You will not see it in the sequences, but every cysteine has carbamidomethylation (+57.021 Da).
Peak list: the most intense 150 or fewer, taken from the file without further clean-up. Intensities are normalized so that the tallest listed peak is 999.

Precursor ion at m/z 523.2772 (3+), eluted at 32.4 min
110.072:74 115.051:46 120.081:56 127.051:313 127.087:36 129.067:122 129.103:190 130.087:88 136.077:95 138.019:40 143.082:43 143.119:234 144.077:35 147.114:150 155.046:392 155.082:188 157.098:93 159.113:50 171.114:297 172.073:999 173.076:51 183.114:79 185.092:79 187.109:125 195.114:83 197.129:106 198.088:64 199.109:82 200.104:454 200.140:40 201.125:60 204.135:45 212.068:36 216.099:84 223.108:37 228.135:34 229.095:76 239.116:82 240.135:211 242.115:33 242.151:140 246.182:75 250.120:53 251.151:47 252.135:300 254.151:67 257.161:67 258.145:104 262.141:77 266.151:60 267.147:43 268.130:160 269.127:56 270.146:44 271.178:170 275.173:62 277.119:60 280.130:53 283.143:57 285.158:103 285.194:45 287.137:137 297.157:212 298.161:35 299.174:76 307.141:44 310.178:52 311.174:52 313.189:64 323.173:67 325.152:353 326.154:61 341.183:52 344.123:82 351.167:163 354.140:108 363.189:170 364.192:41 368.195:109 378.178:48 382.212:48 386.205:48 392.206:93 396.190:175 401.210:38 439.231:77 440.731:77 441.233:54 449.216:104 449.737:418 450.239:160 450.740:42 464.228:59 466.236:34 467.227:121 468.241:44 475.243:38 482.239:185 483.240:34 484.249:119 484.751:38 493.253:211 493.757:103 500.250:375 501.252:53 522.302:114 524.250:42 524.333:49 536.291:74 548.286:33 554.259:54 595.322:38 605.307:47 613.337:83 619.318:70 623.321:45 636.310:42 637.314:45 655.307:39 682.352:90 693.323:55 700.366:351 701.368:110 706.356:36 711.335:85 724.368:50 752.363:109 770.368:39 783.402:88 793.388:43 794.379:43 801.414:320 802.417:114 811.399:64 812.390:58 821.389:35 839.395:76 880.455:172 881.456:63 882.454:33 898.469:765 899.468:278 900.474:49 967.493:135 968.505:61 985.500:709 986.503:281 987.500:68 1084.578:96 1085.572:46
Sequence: GNLGAAVSPTSIHTDK
Reliability: very high, 99%
PTMs: none | Formula: C66H110N20O24 | Calculated monoisotopic mass: 1566.8002 Da | Intensity explained: 70% | Cleavages seen: 12 of 15 | Taxon: Homo sapiens | Observed mass: 1566.810 Da | Stretches of unproven order: G1-N2, G4-A6
Explained peaks: b2 at 172.073 | y8 at 898.469 | y9 at 985.500 | GAA internal at 200.104 | y8++ at 449.737 | b2-NH3 at 155.046 | y4 at 500.250 | b4-NH3 at 325.152 | y6 at 700.366 | y7 at 801.414 | LG internal at 171.114 | y9 iso1 at 986.503 | y8 iso1 at 899.468 | LG-CO internal at 143.119 | y9++ at 493.253 | AVS-H2O internal at 240.135 | y1-H2O at 129.103 | y4-H2O at 482.239 | b5-NH3 at 396.190 | y8-H2O at 880.455 | y3 at 363.189 | y8++ iso1 at 450.239 | b3-NH3 at 268.130 | y1 at 147.114 | LGA internal at 242.151 | y9-H2O at 967.493 | VS internal at 187.109 | GA internal at 129.067 | b6-NH3 at 467.227 | b6 at 484.249 | y7 iso1 at 802.417 | y6 iso1 at 701.368 | HTD internal at 354.140 | AVS internal at 258.145 | b3 at 285.158 | y9++ iso1 at 493.757 | y10 at 1084.578 | y7-H2O++ at 392.206 | SP-CO internal at 157.098 | y6-H2O at 682.352 | y1-NH3 at 130.087 | y7-H2O at 783.402 | y5 at 613.337 | HT internal at 239.116 | PT internal at 199.109 | SI-H2O internal at 183.114 | SP internal at 185.092 | y2 at 262.141 | y8-H2O++ at 440.731 | TSIH internal at 439.231 | GAAV internal at 299.174 | immonium H at 110.072 | y9 iso2 at 987.500 | a3 at 257.161 | LGAA internal at 313.189 | y8-H2O iso1 at 881.456 | b4-NH3 iso1 at 326.154 | SI internal at 201.125 | y8-H2O++ iso1 at 441.233 | y4 iso1 at 501.252 | b2 iso1 at 173.076 | VS-CO internal at 159.113 | y8 iso2 at 900.474 | y12-NH3++ at 605.307 | IH internal at 251.151 | y10 iso1 at 1085.572 | b3-H2O at 267.147 | AA internal at 143.082 | y8++ iso2 at 450.740 | y3 iso1 at 364.192 | NL-CO internal at 200.140 | y7++ at 401.210 | y5-H2O at 595.322 | a2 at 144.077 | NL internal at 228.135 | y4-H2O iso1 at 483.240 | y4-NH3++ at 242.115 | y8-H2O iso2 at 882.454

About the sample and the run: Sample origin: Homo sapiens. Precursors were fragmented using HCD.